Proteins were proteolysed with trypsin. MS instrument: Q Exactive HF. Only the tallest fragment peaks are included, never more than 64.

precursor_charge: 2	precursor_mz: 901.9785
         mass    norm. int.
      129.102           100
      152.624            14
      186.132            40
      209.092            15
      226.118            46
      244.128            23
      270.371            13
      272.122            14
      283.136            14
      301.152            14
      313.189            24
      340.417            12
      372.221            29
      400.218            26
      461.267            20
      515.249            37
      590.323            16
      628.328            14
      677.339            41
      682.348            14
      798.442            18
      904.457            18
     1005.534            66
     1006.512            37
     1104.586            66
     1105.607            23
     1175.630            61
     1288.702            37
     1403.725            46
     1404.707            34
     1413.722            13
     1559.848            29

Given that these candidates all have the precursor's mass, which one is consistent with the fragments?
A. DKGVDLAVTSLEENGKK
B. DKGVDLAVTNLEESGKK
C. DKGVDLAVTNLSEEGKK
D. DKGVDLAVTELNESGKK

Best fit: C
In terms of matched b and y ions, the counts are 13 for A, 14 for B, 16 for C and 13 for D.

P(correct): 99%
Peak labels:
y1-H2O: 129.102
b2-H2O: 226.118
b2: 244.128
int(GVD): 272.122
b3-H2O: 283.136
b3: 301.152
a4: 372.221
b4: 400.218
y4: 461.267
b5: 515.249
y5: 590.323
b6: 628.328
y6: 677.339
b7-NH3: 682.348
b8: 798.442
y8: 904.457
y9: 1005.534
y10: 1104.586
y11: 1175.630
y12: 1288.702
y13: 1403.725
y15: 1559.848